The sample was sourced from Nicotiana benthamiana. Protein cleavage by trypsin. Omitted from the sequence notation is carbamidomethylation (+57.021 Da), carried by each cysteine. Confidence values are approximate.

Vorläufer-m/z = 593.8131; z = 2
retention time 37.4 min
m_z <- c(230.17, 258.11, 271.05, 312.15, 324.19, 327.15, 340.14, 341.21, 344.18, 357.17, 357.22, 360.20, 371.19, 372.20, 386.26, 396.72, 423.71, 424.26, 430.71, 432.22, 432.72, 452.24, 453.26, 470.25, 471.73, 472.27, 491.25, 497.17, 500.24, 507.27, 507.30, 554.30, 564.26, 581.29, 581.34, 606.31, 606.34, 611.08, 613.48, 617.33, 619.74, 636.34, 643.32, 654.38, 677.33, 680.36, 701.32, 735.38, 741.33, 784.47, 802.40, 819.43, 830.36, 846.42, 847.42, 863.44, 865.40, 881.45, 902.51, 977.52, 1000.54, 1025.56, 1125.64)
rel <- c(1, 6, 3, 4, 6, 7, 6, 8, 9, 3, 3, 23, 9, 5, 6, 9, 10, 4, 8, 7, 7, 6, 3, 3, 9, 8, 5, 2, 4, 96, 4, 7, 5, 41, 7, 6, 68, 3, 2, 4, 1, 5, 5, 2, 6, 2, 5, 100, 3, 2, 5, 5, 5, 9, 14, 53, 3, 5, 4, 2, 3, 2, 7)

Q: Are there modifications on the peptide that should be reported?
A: Yes, namely cyclisation to pyroglutamate on the N-terminus.

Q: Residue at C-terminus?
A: Arginine (R)

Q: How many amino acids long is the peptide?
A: 10 residues long.

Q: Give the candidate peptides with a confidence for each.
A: {"[Gln->pyro-Glu]-QVIQEVFANR": 0.99}

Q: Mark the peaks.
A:
258.11	internal-QE
324.19	b3
360.20	y3
423.71	y7-NH3²⁺
424.26	a4
432.22	y7²⁺
432.72	y7²⁺ isotope
452.24	b4
507.27	y4
564.26	b5-NH3
581.29	b5
606.34	y5
680.36	b6
735.38	y6
846.42	y7-NH3
863.44	y7
881.45	b8-NH3

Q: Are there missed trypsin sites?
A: It has none.